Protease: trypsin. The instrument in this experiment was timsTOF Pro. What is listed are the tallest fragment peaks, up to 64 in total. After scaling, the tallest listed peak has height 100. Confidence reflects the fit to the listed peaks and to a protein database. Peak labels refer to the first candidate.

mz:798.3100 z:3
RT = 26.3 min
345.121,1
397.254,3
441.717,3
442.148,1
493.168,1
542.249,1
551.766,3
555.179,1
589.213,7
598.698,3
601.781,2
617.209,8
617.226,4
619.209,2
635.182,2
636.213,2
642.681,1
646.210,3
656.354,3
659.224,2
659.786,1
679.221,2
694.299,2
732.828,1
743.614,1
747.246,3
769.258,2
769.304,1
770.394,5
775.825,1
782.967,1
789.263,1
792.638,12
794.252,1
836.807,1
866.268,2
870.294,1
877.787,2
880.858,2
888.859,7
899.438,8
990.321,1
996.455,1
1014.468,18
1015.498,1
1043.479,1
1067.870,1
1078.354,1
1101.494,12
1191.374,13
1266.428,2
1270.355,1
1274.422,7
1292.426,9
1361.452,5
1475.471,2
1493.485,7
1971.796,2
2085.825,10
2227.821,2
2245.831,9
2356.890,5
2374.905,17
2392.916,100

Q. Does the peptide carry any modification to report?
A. Yes. Modification entry: carbamidomethylation on C2, carbamidomethylation on C8 and carbamidomethylation on C16.

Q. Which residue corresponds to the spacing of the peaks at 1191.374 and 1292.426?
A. Measured gap 101.052 versus residue mass 101.048: a match to threonine (T).

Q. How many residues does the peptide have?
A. The peptide is 20 residues long.

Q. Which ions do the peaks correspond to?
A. 397.254 [y3 +HLK]; 656.354 [y5 +C[+57.0215]V]; 770.394 [y6 +N]; 899.438 [y7 +E]; 1014.468 [y8 +D]; 1101.494 [y9 +S]; 601.781 [y10^2 +T]; 888.859 [y15^2]; 2085.825 [y18 +DGH]; 2245.831 [y19 +C[+57.0215]]; 617.209 [b5]; 1191.374 [b10]; 1292.426 [b11 +T]; 441.717 [y7-NH3^2]; 996.455 [y8-H2O]; 542.249 [y9-H2O^2]; 694.299 [y12-NH3^2]; 2227.821 [y19-H2O]; 1274.422 [b11-H2O]; 1361.452 [b12-H2O]; 990.321 [b17-NH3^2]; 589.213 [a5]; 792.638 [precursor-NH3^3]; 2392.916 [precursor]

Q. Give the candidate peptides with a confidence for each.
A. FC[+57.0215]DGHPDC[+57.0215]SDTSDENC[+57.0215]VHLK
Probability correct: 99%
Next best: nothing close

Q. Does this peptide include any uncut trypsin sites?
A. Zero missed sites.

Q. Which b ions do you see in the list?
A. b5, b10 and b11.

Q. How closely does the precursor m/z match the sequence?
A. The calculated m/z is 798.3124, so the error is -3.0 ppm.